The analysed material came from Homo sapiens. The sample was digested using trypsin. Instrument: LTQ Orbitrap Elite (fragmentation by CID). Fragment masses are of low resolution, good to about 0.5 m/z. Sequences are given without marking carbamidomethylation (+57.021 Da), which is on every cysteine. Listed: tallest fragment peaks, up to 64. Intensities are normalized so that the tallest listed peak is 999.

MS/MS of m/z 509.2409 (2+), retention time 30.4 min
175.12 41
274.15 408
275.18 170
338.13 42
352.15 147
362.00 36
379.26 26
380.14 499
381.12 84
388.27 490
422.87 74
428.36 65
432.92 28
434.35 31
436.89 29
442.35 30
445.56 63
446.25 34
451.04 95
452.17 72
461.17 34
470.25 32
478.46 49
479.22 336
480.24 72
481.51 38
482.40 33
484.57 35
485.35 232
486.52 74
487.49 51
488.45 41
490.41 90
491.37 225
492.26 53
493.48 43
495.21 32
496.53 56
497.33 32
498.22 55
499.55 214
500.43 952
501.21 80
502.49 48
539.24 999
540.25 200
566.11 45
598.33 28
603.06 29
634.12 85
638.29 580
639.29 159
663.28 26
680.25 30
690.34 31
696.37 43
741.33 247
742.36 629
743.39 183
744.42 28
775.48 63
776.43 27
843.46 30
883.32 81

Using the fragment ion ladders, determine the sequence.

Neutral precursor mass: 1016.467 Da, from m/z 509.2409 at charge 2+.

For the y series, read from the C-terminus and start from water plus a proton (19.018):
y1 175.12: +156.10 = R
y2 338.13: +163.01 = Y
y4 539.24: +201.11 = a gap that could be N + S
y5 638.29: +99.05 = V
y6 775.48: +137.19 = H
Delta (MH+ - last y): 241.99 = a gap that could be E + L/I, or K/Q + N

In the b series, reading runs from the N-terminus and begins at a proton (1.007):
b(n) 380.14: +379.13 = an unassigned stretch
b(n) 479.22: +99.08 = V
b(n) 566.11: +86.89 = S
b(n) 680.25: +114.14 = N
b(n) 843.46: +163.21 = Y
What remains between the final b ion and the whole peptide (MH+, less water)? 156.00 = R

Together the steps give {241.99}HVSNYR, with each open stretch written as its mass.

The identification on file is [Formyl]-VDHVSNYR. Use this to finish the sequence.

[Formyl]-VD weighs 242.090, for the gap of 241.99.
Whole peptide: calculated 1016.468 Da, measured 1016.467.

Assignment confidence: high, 85%
Fragment ions: 175.12: y1+, 338.13: y2+, 352.15: a3+, 362.00: b3-H2O+, 380.14: b3+, 381.12: b3+ 13C, 388.27: y6++, 461.17: b4-H2O+, 479.22: b4+, 480.24: b4+ 13C, 500.43: p-H2O++, 539.24: y4+, 540.25: y4+ 13C, 566.11: b5+, 638.29: y5+, 639.29: y5+ 13C, 663.28: b6-NH3+, 680.25: b6+, 775.48: y6+, 776.43: y6+ 13C, 843.46: b7+